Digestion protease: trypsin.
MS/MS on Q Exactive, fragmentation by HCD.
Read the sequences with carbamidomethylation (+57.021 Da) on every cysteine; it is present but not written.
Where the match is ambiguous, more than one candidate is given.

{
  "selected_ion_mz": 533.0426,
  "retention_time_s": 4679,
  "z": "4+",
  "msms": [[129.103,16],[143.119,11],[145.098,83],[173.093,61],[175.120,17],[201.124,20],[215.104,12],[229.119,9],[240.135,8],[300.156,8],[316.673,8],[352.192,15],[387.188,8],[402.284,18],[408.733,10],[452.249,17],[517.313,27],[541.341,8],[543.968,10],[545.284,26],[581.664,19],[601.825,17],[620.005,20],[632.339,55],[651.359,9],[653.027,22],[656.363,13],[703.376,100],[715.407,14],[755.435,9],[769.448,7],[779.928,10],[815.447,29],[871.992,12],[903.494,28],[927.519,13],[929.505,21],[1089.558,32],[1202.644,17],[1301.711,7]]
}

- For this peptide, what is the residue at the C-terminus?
  Residue: arginine (R).

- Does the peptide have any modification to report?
  No, nothing to report.

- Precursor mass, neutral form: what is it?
  2128.141 Da. Working: subtract the proton mass 1.00728 from the m/z, then multiply by 4.

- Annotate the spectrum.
  m/z 175.120: y1 +R
m/z 402.284: y3 +VK
m/z 517.313: y4 +D
m/z 632.339: y5 +D
m/z 316.673: y5++
m/z 703.376: y6 +A
m/z 352.192: y6++
m/z 408.733: y7++ +L
m/z 903.494: y8 +S
m/z 452.249: y8++
m/z 1089.558: y10 +GE
m/z 545.284: y10++
m/z 1202.644: y11 +I
m/z 601.825: y11++
m/z 1301.711: y12 +V
m/z 651.359: y12++
m/z 715.407: y13++ +K
m/z 779.928: y14++ +E
m/z 815.447: y15++ +A
m/z 543.968: y15+++
m/z 871.992: y16++ +L
m/z 581.664: y16+++
m/z 929.505: y17++ +D
m/z 620.005: y17+++
m/z 653.027: y18+++ +V
m/z 173.093: b2 +TA
m/z 387.188: b4 +VD
m/z 927.519: b9
m/z 145.098: a2
m/z 201.124: SL internal
m/z 215.104: VD internal
m/z 229.119: DL internal
m/z 300.156: DLA internal

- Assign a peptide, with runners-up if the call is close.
  * TAVDLAEKVIGESLADDVKR - 99%

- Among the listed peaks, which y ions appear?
  y1, y3, y4, y5, y6, y7, y8, y10, y11, y12, y13, y14, y15, y16, y17 and y18.

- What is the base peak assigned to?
  The peak at m/z 703.376 comes from y6, that is, the last 6 residues (ADDVKR), charge 1+.

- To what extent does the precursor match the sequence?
  Computed m/z 533.0417, giving +1.8 ppm error.

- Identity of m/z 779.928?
  That's y14++ at m/z 779.928, in other words the last 14 residues (EKVIGESLADDVKR), charge 2+.